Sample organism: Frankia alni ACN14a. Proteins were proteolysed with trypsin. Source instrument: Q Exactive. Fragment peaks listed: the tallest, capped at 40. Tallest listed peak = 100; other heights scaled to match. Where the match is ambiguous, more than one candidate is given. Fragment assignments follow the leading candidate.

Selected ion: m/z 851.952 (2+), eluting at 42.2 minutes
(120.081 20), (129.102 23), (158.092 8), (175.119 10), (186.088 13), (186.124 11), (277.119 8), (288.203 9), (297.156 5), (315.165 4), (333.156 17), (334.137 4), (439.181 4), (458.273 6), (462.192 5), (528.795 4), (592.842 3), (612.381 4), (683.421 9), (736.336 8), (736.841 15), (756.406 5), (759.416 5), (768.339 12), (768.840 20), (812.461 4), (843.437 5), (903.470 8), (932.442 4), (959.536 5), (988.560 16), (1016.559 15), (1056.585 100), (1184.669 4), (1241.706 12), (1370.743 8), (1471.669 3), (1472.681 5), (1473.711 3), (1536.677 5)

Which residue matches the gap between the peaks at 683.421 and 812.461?
Difference 129.040, in line with glutamate (E) (residue mass 129.043).

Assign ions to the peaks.
120.081: immonium F, 158.092: a2, 175.119: y1, 186.088: b2, 186.124: int. GK, 277.119: int. FE, 288.203: y2, 297.156: int. AGPA, 315.165: int. EGK, 333.156: b3, 528.795: y10²⁺, 592.842: y11²⁺, 612.381: y6, 683.421: y7, 759.416: y14²⁺, 812.461: y8, 843.437: precursor-NH3²⁺, 959.536: y9, 1056.585: y10, 1184.669: y11, 1241.706: y12, 1370.743: y13

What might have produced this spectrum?
NAFEGKPFEAGPAVLR
Match probability: 0.99
Probably co-isolated: RKGGEVEFIPPDEVDYM(ox)DVSPR, 3+, precursor 851.08. Ions: 458.273: y4, 756.406: b7, 903.470: b8, 1016.559: b9